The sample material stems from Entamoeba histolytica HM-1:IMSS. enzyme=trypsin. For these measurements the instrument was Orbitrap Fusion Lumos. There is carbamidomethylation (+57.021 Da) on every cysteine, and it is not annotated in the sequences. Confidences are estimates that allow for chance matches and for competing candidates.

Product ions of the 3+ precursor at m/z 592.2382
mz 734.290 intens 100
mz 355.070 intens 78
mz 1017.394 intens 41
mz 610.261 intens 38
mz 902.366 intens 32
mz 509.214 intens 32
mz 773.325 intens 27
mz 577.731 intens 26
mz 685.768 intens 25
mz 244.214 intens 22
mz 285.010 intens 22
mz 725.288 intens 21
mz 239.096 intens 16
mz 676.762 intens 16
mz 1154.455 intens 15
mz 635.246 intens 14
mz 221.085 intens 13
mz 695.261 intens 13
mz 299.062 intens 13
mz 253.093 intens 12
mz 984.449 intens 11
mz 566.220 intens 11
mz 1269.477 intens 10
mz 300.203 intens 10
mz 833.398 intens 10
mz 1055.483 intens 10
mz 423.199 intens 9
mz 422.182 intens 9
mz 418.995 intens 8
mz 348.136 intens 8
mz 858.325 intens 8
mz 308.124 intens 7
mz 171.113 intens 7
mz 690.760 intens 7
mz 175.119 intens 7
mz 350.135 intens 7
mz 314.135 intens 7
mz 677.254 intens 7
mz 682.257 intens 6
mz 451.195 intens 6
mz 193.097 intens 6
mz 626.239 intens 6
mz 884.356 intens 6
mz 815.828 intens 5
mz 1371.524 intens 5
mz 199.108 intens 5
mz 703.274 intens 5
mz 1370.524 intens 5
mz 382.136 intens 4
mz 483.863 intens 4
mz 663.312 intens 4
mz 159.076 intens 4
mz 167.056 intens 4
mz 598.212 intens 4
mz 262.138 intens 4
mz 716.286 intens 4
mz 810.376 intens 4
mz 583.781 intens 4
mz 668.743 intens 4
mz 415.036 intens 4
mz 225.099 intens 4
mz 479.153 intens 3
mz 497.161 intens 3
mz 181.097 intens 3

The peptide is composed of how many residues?
The peptide is 15 residues long.

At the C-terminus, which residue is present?
Arginine, R.

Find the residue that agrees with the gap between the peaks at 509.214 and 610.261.
Delta = 101.047; match: threonine (T) (residue mass 101.048).

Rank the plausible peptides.
SGYPTDHDEYTSCSR
Conf.: 99%

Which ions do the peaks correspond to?
171.113: int PT-CO
175.119: y1
181.097: int PT-H2O
199.108: int PT
225.099: int DH-CO
253.093: int DH
308.124: b3
314.135: int PTD
382.136: int HDE
422.182: y3
451.195: int PTDH
497.161: int DHDE
509.214: y4
566.220: int PTDHD
577.731: y9++
610.261: y5
626.239: y10-H2O++
635.246: y10++
676.762: y11-H2O++
685.768: y11++
695.261: int PTDHDE
725.288: y12-H2O++
734.290: y12++
773.325: y6
815.828: y13++
884.356: y7-H2O
902.366: y7
1017.394: y8
1154.455: y9
1269.477: y10
1370.524: y11
1371.524: y11 isotope

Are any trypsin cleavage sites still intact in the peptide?
Zero.

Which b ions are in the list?
b3.

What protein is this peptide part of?
Phospholipase B-like (EHI_097630, C4M934), residues 383 to 397.